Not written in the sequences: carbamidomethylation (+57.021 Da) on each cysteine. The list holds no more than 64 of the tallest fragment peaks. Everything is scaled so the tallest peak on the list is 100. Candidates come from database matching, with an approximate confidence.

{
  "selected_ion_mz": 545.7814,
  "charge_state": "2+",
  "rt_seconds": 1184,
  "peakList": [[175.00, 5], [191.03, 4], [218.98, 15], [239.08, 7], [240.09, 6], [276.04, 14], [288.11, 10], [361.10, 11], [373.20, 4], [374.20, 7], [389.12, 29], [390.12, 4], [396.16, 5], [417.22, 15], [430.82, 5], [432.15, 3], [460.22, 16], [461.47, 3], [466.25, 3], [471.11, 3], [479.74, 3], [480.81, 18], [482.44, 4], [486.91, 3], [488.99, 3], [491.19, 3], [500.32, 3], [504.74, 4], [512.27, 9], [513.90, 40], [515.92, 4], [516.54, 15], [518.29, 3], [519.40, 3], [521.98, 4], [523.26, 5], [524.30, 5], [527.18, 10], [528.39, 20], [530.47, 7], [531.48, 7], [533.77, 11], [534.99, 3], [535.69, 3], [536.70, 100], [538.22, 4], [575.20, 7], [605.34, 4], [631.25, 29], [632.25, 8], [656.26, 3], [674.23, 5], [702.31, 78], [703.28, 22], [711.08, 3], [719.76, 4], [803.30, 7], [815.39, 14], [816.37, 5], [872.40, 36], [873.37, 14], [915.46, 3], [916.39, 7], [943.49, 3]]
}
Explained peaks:
175.00	y1 +R
288.11	y2 +I
417.22	y3 +E
631.25	y5 +DV
702.31	y6 +A
815.39	y7 +L
872.40	y8 +G
943.49	y9 +A
218.98	b2 +M[Oxidation]A
276.04	b3 +G
389.12	b4 +L
460.22	b5 +A
575.20	b6 +D
674.23	b7 +V
803.30	b8 +E
916.39	b9 +I
656.26	b7-18
191.03	a2
361.10	a4
432.15	a5
536.70	prec-18(2+)
390.12	b4 iso1
632.25	y5 iso1
703.28	y6 iso1
816.37	y7 iso1
873.37	y8 iso1
Peptide: M[Oxidation]AGLADVEIR (prob. 99%)
Modifications: oxidation on M1; Molecular formula: C45H79N13O16S; Theoretical neutral mass: 1089.5488 Da; Precursor mass error: -0.5 ppm; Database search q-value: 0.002; Protein: Phosphoheptose isomerase (gmhA, Q9KPY2); Residues whose order the peaks leave open: none

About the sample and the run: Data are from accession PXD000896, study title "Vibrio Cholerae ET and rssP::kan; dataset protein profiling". The sample comes from Vibrio cholerae. Sample conditions: strain: N16961 (El Tor O1); material: culture supernatant; genotype: rssP::kan (rhombosortase VC1981 insertion mutant); medium: LB broth; fraction: gel segment 10. Enzyme: trypsin. Spectra from LTQ Orbitrap Velos. MS2 resolution: low (0.5 m/z tolerance).